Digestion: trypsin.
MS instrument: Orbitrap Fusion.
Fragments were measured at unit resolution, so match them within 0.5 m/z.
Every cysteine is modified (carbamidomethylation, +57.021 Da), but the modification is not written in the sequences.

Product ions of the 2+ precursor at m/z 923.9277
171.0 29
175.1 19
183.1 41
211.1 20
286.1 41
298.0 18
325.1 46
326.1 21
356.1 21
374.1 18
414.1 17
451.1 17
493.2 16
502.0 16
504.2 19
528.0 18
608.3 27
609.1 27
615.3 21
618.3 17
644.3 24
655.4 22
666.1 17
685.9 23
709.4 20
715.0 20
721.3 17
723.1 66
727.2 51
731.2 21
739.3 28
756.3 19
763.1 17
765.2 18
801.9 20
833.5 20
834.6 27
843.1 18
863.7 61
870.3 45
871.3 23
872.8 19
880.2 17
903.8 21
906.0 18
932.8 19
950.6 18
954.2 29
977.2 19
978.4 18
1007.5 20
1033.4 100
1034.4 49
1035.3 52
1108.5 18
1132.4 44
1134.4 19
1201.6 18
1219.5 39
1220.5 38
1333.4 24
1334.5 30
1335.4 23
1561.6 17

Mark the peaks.
175.1 y1 +R; 608.3 y6; 739.3 y7 +M; 870.3 y8 +M; 1033.4 y9 +Y; 1132.4 y10 +V; 1219.5 y11 +S; 1333.4 y12 +N; 880.2 y16^2+; 1108.5 b10; 721.3 y7-H2O; 171.0 b2-H2O; 286.1 b3-H2O or y3-NH3; 871.3 y8 13C; 1034.4 y9 13C; 1220.5 y11 13C

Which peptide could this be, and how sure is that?
STDPLNSVYMMAFSGAR (prob. 0.99)

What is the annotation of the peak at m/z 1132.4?
Peak at m/z 1132.4, assigned y10: the last 10 residues (VYMMAFSGAR), charge 1+.